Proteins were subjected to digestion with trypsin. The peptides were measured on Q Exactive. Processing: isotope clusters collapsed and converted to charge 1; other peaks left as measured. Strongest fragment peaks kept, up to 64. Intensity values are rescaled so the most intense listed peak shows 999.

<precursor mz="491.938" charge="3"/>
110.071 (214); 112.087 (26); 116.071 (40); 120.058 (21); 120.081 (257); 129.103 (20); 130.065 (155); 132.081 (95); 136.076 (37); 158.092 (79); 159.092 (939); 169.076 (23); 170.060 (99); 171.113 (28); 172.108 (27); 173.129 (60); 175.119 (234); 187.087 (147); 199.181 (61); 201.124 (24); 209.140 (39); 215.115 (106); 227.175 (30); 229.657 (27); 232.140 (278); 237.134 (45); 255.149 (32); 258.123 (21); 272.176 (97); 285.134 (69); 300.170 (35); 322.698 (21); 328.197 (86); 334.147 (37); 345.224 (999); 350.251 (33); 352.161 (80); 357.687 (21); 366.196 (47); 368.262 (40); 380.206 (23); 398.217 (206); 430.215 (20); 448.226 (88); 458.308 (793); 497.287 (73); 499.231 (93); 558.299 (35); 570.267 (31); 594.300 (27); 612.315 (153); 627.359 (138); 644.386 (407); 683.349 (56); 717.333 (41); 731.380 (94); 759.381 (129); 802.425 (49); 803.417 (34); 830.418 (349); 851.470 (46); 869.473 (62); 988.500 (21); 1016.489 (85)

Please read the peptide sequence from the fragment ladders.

At charge 3+, a precursor m/z of 491.938 gives a neutral mass of 1472.792 Da.

y series, C-terminal residue first, counted from water plus a proton (19.018):
y1 175.119: +156.101 = R
y2 232.140: +57.021 = G
y3 345.224: +113.084 = L/I
y4 458.308: +113.084 = L/I
y5 644.386: +186.078 = W
From the last y ion to the whole peptide (MH+): 829.41 = residues not identified by this step

b series, N-terminal residue first, counted from a proton (1.007):
b? 398.217: +397.210 = residues not identified by this step
b? 497.287: +99.070 = V
b? 612.315: +115.028 = D
b? 759.381: +147.066 = F
b? 830.418: +71.037 = A
b? 1016.489: +186.071 = W

Result: {397.210}VDFAWLLGR, incomplete where a mass is shown. L is written for L/I.

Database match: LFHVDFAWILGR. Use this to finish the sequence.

LFH weighs 397.211, for the gap of 397.210.
Calculated mass 1472.793 Da; observed 1472.792 Da.

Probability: 99%
Fragment matches: 110.071 = Imm-H | 112.087 = Imm-R-NH3 | 120.081 = Imm-F | 158.092 = y_1-NH3 | 159.092 = Imm-W | 171.113 = internal-LG | 175.119 = y_1 | 199.181 = internal-IL-CO | 209.140 = internal-HV-CO | 215.115 = y_2-NH3 | 227.175 = internal-IL | 229.657 = y_4++ | 232.140 = y_2 | 237.134 = internal-HV | 258.123 = internal-AW | 272.176 = internal-WI-CO | 285.134 = internal-FH | 300.170 = internal-WI | 322.698 = y_5++ | 328.197 = y_3-NH3 | 345.224 = y_3 | 352.161 = internal-HVD | 380.206 = b_3-H2O | 398.217 = b_3 | 458.308 = y_4 | 497.287 = b_4 | 499.231 = internal-FHVD | 594.300 = b_5-H2O | 612.315 = b_5 | 627.359 = y_5-NH3 | 644.386 = y_5 | 759.381 = b_6 | 802.425 = a_7 | 830.418 = b_7 | 988.500 = a_8 | 1016.489 = b_8